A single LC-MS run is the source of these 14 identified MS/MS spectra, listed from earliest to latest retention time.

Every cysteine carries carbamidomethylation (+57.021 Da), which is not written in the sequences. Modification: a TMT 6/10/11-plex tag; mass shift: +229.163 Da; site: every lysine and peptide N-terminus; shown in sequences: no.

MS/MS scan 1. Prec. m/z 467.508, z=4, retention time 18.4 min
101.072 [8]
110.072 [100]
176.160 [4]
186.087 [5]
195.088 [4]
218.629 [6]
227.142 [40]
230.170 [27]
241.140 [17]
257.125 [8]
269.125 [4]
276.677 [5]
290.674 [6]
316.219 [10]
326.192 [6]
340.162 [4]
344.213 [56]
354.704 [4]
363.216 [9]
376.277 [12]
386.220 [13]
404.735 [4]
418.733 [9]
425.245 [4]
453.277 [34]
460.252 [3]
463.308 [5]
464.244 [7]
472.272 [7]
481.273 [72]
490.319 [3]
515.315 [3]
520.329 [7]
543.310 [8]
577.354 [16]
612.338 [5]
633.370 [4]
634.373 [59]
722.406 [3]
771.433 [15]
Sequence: NHVAGQM[Oxidation]LHGGGSK, 99%
Calculated mass: 1865.9936 Da
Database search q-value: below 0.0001
Taxon: Mus musculus
Observed mass: 1866.003 Da
Order not shown by the fragments: M7-L8
Peak assignments: 101.072: imm(Q), 110.072: imm(H), 186.087: int. GQ, 195.088: int. HG, 230.170: cleaved tag, 241.140: b2++, 257.125: int. AGQ, 290.674: b3++, 316.219: a1, 326.192: b4++, 344.213: b1, 354.704: b5++, 376.277: y1, 386.220: y6++, 418.733: b6++, 453.277: a2, 463.308: y2, 464.244: b2-NH3, 481.273: b2, 520.329: y3, 577.354: y4, 633.370: b4-H2O, 634.373: y5, 771.433: y6

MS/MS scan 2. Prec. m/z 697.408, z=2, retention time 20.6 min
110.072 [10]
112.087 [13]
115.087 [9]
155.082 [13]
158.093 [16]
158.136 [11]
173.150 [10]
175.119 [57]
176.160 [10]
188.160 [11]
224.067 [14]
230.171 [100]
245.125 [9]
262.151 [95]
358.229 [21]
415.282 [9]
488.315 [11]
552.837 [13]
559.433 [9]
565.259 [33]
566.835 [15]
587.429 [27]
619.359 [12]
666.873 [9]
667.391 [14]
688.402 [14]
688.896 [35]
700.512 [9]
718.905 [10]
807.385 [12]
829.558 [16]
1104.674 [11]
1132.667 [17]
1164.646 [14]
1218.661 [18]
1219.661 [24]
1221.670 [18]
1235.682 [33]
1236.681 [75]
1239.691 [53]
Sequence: KLESSESR, 99%
Calculated mass: 1392.7978 Da
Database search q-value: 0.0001
Taxon: Mus musculus
Observed mass: 1392.801 Da
Order not shown by the fragments: S4-E6
Peak assignments: 112.087: imm(R-NH3), 158.093: y1-NH3, 175.119: y1, 230.171: cleaved tag, 245.125: y2-NH3, 262.151: y2, 559.433: a1, 565.259: y5, 566.835: b6++, 587.429: b1, 688.402: prec-H2O++, 688.896: prec-NH3++, 700.512: b2, 807.385: y7, 829.558: b3, 1104.674: a6, 1132.667: b6

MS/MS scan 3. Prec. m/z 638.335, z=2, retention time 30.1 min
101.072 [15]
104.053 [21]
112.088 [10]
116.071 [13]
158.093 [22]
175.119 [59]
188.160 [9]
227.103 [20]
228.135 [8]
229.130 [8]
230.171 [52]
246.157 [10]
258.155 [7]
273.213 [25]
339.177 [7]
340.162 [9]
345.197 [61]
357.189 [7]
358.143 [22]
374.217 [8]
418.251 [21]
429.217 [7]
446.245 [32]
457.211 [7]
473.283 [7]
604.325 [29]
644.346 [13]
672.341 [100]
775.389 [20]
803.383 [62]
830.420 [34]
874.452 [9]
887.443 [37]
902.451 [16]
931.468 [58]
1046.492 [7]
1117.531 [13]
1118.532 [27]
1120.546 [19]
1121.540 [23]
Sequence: DTPEMVQAR, 99%
Calculated mass: 1274.6492 Da
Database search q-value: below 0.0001
Taxon: Mus musculus
Observed mass: 1274.655 Da
Order not shown by the fragments: P3-E4
Peak assignments: 101.072: imm(Q), 104.053: imm(M), 112.088: imm(R-NH3), 158.093: y1-NH3, 175.119: y1, 227.103: int. PE, 228.135: int. VQ, 229.130: y2-NH3, 230.171: cleaved tag, 246.157: y2, 345.197: b1, 357.189: y3-NH3, 358.143: int. PEM, 374.217: y3, 418.251: a2, 446.245: b2, 457.211: int. PEMV, 473.283: y4, 604.325: y5, 644.346: a4, 672.341: b4, 775.389: a5, 803.383: b5, 830.420: y7, 874.452: a6, 902.451: b6, 931.468: y8

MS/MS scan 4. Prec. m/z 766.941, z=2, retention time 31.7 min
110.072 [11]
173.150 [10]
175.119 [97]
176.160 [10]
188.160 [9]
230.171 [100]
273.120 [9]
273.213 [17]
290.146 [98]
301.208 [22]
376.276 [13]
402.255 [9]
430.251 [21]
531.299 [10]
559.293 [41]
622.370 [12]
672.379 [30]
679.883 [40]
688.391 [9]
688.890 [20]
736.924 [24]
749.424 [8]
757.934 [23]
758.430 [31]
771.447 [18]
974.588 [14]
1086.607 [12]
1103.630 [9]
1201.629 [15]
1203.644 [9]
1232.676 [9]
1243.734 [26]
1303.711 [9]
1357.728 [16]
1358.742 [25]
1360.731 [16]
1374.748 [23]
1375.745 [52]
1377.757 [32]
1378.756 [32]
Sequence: AEEIVKDDR, 99%
Calculated mass: 1531.8612 Da
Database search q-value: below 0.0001
Taxon: Mus musculus
Observed mass: 1531.867 Da
Order not shown by the fragments: K6-D7
Peak assignments: 175.119: y1, 230.171: cleaved tag, 273.120: y2-NH3, 273.213: a1, 290.146: y2, 301.208: b1, 402.255: a2, 430.251: b2, 531.299: a3, 559.293: b3, 622.370: b7++, 672.379: b4, 679.883: b8++, 757.934: prec-H2O++, 758.430: prec-NH3++, 771.447: b5, 974.588: y6, 1086.607: y7-NH3, 1103.630: y7, 1232.676: y8, 1243.734: b7

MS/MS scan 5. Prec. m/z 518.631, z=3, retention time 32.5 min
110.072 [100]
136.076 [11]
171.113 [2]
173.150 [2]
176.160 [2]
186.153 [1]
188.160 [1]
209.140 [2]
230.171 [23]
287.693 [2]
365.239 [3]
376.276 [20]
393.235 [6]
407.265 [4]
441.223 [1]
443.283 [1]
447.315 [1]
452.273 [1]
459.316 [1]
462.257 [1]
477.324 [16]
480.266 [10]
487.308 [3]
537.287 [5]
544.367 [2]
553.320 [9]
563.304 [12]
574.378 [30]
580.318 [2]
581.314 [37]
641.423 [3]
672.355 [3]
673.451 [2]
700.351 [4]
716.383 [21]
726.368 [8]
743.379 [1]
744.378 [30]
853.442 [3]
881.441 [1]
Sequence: YSTYHVPTK, 99%
Calculated mass: 1552.8655 Da
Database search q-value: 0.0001
Taxon: Mus musculus
Observed mass: 1552.871 Da
Order not shown by the fragments: none
Peak assignments: 110.072: imm(H), 136.076: imm(Y), 230.171: cleaved tag, 287.693: y3++, 365.239: a1, 376.276: y1, 393.235: b1, 441.223: b5++, 452.273: a2, 459.316: y2-H2O, 462.257: b2-H2O, 477.324: y2, 480.266: b2, 553.320: a3, 563.304: b3-H2O, 574.378: y3, 581.314: b3, 673.451: y4, 716.383: a4, 726.368: b4-H2O, 744.378: b4, 853.442: a5, 881.441: b5

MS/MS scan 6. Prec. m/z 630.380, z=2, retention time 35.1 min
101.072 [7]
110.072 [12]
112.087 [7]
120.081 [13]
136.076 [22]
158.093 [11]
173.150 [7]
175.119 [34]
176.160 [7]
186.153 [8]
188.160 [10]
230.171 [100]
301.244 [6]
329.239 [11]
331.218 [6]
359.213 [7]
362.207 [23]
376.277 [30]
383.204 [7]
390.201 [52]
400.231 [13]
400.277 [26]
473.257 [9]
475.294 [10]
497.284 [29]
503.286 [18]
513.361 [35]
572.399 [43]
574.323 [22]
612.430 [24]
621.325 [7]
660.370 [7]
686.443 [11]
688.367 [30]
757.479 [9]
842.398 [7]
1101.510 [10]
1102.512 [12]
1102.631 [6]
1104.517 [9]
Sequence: CIANPVK, 90%
Calculated mass: 1258.7473 Da
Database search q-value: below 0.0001
Taxon: Mus musculus
Observed mass: 1258.745 Da
Order not shown by the fragments: P5-V6
Peak assignments: 230.171: cleaved tag, 362.207: a1, 376.277: y1, 390.201: b1, 475.294: a2, 503.286: b2, 572.399: y3, 574.323: b3, 660.370: a4, 686.443: y4, 688.367: b4, 757.479: y5

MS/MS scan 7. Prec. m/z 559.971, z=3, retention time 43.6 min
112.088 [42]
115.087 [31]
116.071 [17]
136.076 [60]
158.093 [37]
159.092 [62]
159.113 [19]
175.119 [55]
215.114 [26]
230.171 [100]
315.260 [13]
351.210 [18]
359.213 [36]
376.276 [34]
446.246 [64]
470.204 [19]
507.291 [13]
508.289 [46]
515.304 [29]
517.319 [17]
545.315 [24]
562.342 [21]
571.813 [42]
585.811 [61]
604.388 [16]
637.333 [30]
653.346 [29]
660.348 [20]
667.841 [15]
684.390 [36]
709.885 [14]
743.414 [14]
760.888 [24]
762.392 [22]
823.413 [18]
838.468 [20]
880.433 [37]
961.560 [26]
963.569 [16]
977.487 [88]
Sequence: ESVRPGWEYLGR, 99%
Calculated mass: 1676.8837 Da
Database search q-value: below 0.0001
Taxon: Mus musculus
Observed mass: 1676.891 Da
Order not shown by the fragments: Y9-G11
Peak assignments: 112.088: imm(R-NH3), 136.076: imm(Y), 158.093: y1-NH3, 159.092: imm(W), 175.119: y1, 215.114: y2-NH3, 230.171: cleaved tag, 351.210: b4++, 359.213: b1, 446.246: b2, 470.204: int. PGWE, 508.289: y4, 517.319: a3, 545.315: b3, 585.811: b8++, 637.333: y5, 660.348: y11++, 684.390: b4-NH3, 823.413: y6, 838.468: b6-NH3, 880.433: y7, 977.487: y8

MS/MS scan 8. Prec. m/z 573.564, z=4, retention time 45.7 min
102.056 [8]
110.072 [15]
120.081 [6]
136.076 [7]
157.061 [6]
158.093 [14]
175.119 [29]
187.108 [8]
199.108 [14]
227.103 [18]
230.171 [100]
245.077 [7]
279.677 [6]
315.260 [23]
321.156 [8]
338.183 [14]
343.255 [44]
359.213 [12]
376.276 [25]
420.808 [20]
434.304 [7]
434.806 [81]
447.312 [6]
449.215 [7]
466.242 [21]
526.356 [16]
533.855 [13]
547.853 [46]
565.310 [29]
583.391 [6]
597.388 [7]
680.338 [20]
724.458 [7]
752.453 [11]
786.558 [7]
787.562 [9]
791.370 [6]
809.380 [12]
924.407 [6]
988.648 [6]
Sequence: LPAKPEVSSDEDVQYR, 99%
Calculated mass: 2290.2211 Da
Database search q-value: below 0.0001
Taxon: Mus musculus
Observed mass: 2290.227 Da
Order not shown by the fragments: P2-K4, P5-E6
Peak assignments: 102.056: imm(E), 136.076: imm(Y), 158.093: y1-NH3, 175.119: y1, 187.108: int. VS, 199.108: int. PE-CO, 227.103: int. PE, 230.171: cleaved tag, 245.077: int. DE, 315.260: a1, 321.156: y2-NH3, 338.183: y2, 343.255: b1, 434.806: b4++, 449.215: y3-NH3, 466.242: y3, 526.356: int. PAK, 547.853: b6++, 565.310: y4, 597.388: b7++, 680.338: y5, 752.453: int. PAKPE, 791.370: y6-H2O, 809.380: y6, 924.407: y7

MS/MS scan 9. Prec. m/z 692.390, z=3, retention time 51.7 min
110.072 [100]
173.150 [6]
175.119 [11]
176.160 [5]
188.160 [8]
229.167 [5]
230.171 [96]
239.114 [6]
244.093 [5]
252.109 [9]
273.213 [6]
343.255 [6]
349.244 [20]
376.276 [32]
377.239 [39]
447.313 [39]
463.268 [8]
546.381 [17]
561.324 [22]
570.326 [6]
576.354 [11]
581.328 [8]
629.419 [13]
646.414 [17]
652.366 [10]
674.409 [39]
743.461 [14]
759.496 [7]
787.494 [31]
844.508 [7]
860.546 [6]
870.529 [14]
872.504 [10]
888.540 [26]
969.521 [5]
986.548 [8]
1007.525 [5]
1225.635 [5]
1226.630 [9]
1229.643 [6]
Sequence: FPSLLTHNENM[Oxidation]VAK, 99%
Calculated mass: 2074.1287 Da
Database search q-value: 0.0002
Taxon: Mus musculus
Observed mass: 2074.148 Da
Order not shown by the fragments: P2-S3, H7-N8, E9-M11
Peak assignments: 110.072: imm(H), 230.171: cleaved tag, 239.114: int. TH, 244.093: int. NE, 252.109: int. HN, 349.244: a1, 376.276: y1, 377.239: b1, 447.313: y2, 546.381: y3, 561.324: b3, 570.326: b8++, 629.419: y4-CH4SO, 646.414: a4, 674.409: b4, 743.461: y5-CH4SO, 759.496: a5, 787.494: b5, 860.546: a6, 870.529: b6-H2O, 872.504: y6-CH4SO, 888.540: b6, 986.548: y7-CH4SO

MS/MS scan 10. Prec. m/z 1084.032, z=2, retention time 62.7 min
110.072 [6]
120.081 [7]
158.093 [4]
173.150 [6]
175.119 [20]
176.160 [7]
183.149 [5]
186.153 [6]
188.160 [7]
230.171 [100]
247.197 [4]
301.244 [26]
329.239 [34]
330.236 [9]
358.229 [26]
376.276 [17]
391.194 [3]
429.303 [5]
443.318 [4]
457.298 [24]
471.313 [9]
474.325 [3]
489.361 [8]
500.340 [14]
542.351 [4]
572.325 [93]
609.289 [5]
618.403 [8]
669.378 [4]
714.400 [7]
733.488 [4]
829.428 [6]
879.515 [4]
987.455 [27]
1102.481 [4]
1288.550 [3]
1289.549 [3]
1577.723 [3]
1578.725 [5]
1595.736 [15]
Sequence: VQDPPLGEDGSSAFFSER, 99%
Calculated mass: 2166.0432 Da
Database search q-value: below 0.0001
Taxon: Mus musculus
Observed mass: 2166.049 Da
Order not shown by the fragments: P5-L6, G7-E8, G10-F15, S16-E17
Peak assignments: 120.081: imm(F), 158.093: y1-NH3, 175.119: y1, 230.171: cleaved tag, 301.244: a1, 329.239: b1, 391.194: y3, 429.303: a2, 457.298: b2, 572.325: b3, 609.289: int. PPLGED, 669.378: b4, 879.515: b6, 987.455: y9, 1102.481: y10, 1288.550: y12, 1289.549: y12 iso1, 1577.723: y15-H2O, 1578.725: y15-H2O iso1, 1595.736: y15

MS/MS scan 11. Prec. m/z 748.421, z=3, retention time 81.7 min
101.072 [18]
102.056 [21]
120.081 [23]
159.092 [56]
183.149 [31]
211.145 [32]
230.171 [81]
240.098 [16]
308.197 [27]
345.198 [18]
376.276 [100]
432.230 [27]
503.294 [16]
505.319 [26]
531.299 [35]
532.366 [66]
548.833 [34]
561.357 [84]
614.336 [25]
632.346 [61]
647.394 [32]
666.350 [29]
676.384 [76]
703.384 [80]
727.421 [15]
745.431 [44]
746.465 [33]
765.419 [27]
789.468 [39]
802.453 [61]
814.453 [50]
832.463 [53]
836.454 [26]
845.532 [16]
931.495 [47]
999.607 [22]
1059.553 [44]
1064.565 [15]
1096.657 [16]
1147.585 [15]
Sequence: DSVTLSWEPPLIDGGAK, 99%
Calculated mass: 2242.2251 Da
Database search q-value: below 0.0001
Taxon: Mus musculus
Observed mass: 2242.241 Da
Order not shown by the fragments: W7-E8, P10-L11, G14-A16
Peak assignments: 102.056: imm(E), 159.092: imm(W), 183.149: int. PL-CO, 211.145: int. PL, 230.171: cleaved tag, 308.197: int. PPL, 345.198: b1, 376.276: y1, 432.230: b2, 531.299: b3, 548.833: y9++, 561.357: y4, 614.336: b4-H2O, 632.346: b4, 676.384: y5, 727.421: b5-H2O, 745.431: b5, 789.468: y6, 814.453: b6-H2O, 832.463: b6, 999.607: y8, 1096.657: y9, 1147.585: b8

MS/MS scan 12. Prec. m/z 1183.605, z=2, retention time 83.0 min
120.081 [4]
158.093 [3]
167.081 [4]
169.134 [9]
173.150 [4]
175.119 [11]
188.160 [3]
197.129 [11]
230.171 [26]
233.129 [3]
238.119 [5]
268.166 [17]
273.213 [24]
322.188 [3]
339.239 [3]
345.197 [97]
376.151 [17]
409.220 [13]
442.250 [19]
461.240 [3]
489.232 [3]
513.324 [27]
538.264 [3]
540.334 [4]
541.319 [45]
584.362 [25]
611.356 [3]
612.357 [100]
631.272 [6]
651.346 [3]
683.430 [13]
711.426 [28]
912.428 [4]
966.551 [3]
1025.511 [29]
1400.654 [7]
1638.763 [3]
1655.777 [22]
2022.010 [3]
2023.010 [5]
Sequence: DPVAVPSAPYDITCLESFR, 99%
Calculated mass: 2365.1827 Da
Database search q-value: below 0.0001
Taxon: Mus musculus
Observed mass: 2365.195 Da
Order not shown by the fragments: P6-A8, P9-D11, T13-C14
Peak assignments: 120.081: imm(F), 158.093: y1-NH3, 169.134: int. PV-CO, 175.119: y1, 197.129: int. PV, 230.171: cleaved tag, 268.166: int. PVA, 322.188: y2, 345.197: b1, 376.151: int. PYD, 409.220: y3, 442.250: b2, 489.232: int. PYDI, 513.324: a3, 538.264: y4, 541.319: b3, 584.362: a4, 612.357: b4, 631.272: int. PSAPYD, 651.346: y5, 683.430: a5, 711.426: b5, 912.428: y7, 966.551: b8, 1025.511: y8, 1400.654: y11, 1638.763: y14-NH3, 1655.777: y14, 2022.010: y18, 2023.010: y18 iso1

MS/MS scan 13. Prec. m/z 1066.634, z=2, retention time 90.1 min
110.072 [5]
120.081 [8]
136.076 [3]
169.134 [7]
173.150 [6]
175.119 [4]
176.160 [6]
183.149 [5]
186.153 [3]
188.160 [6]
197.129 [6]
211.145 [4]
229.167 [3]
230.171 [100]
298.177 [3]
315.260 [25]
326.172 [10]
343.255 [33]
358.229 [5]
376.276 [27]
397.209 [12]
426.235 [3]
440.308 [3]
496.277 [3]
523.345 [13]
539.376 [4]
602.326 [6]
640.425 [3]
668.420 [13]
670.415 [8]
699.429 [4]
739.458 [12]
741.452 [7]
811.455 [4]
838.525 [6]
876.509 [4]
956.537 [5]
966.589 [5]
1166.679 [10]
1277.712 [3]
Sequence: LPVEAVQPLSQAFFK, 99%
Calculated mass: 2131.2447 Da
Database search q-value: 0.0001
Taxon: Mus musculus
Observed mass: 2131.253 Da
Order not shown by the fragments: P8-L9, S10-Q11
Peak assignments: 120.081: imm(F), 169.134: int. PV-CO, 183.149: int. PL-CO, 197.129: int. PV, 211.145: int. PL, 230.171: cleaved tag, 298.177: int. PLS, 315.260: a1, 326.172: int. PVE, 343.255: b1, 376.276: y1, 397.209: int. PVEA, 426.235: int. QPLS, 440.308: b2, 496.277: int. PVEAV, 523.345: y2, 539.376: b3, 640.425: a4, 668.420: b4, 670.415: y3, 739.458: b5, 741.452: y4, 838.525: b6, 956.537: y6, 966.589: b7, 1166.679: y8, 1277.712: y9-NH3

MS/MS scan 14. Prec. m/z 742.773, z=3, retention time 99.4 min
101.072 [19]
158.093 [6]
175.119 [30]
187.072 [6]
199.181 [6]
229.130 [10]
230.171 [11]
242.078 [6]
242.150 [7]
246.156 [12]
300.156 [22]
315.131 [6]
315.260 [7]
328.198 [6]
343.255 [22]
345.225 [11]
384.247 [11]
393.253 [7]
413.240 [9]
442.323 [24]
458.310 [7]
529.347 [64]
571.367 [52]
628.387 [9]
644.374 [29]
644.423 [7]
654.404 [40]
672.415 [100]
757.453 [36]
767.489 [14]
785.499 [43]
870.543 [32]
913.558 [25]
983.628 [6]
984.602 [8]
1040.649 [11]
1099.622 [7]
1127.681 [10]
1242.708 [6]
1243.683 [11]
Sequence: LVETLQADSGLLLDALVAR, 99%
Calculated mass: 2225.2834 Da
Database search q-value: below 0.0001
Taxon: Mus musculus
Observed mass: 2225.297 Da
Order not shown by the fragments: none
Peak assignments: 101.072: imm(Q), 158.093: y1-NH3, 175.119: y1, 187.072: int. AD, 229.130: y2-NH3, 230.171: cleaved tag, 242.150: int. LQ, 246.156: y2, 300.156: int. LDA, 315.131: int. QAD, 315.260: a1, 328.198: y3-NH3, 343.255: b1, 345.225: y3, 413.240: int. LLDA, 442.323: b2, 458.310: y4, 529.347: y5, 571.367: b3, 644.374: y6, 644.423: a4, 654.404: b4-H2O, 672.415: b4, 757.453: y7, 767.489: b5-H2O, 785.499: b5, 870.543: y8, 913.558: b6, 983.628: y9, 984.602: b7, 1040.649: y10, 1099.622: b8, 1127.681: y11, 1242.708: y12, 1243.683: b10

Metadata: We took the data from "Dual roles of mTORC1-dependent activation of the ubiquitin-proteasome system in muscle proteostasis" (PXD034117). The sample comes from Mus musculus. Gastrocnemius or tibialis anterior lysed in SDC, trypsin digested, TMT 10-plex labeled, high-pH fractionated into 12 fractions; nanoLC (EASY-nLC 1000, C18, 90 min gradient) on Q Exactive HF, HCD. The proteins had been digested by trypsin. Instrument used: Q Exactive HF.